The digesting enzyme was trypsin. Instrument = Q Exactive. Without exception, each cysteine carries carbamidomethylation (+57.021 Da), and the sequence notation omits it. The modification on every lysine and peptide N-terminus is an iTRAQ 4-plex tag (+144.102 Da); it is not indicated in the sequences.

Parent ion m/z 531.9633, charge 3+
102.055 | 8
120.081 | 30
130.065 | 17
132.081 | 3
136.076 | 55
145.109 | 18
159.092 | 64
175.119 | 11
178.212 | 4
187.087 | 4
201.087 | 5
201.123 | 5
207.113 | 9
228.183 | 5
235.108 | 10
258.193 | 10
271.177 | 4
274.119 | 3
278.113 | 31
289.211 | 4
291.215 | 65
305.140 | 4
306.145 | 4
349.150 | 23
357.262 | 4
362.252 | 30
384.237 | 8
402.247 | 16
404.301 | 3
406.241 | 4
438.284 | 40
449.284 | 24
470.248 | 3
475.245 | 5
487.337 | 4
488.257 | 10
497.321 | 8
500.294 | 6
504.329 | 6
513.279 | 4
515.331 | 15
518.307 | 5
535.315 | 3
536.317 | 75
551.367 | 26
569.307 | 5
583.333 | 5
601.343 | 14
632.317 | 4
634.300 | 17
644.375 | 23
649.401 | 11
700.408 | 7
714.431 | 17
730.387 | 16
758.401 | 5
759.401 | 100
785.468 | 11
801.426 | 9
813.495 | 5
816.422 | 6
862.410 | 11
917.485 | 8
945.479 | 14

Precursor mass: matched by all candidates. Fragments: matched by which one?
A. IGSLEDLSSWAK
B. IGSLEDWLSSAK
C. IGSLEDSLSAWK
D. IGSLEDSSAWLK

Candidate B, IGSLEDWLSSAK. Matched b and y ions stand at 7 for A, 11 for B, 6 for C and 7 for D.

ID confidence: 99%
Matched peaks: immonium E (102.055); whole tag (145.109); immonium W (159.092); internal SL (201.123); b1 (258.193); y1 (291.215); y2 (362.252); b3-H2O (384.237); b3 (402.247); y3 (449.284); a4 (487.337); b4-H2O (497.321); b4 (515.331); y4-H2O (518.307); y4 (536.317); b5 (644.375); y5 (649.401); b6 (759.401); a7 (917.485); b7 (945.479)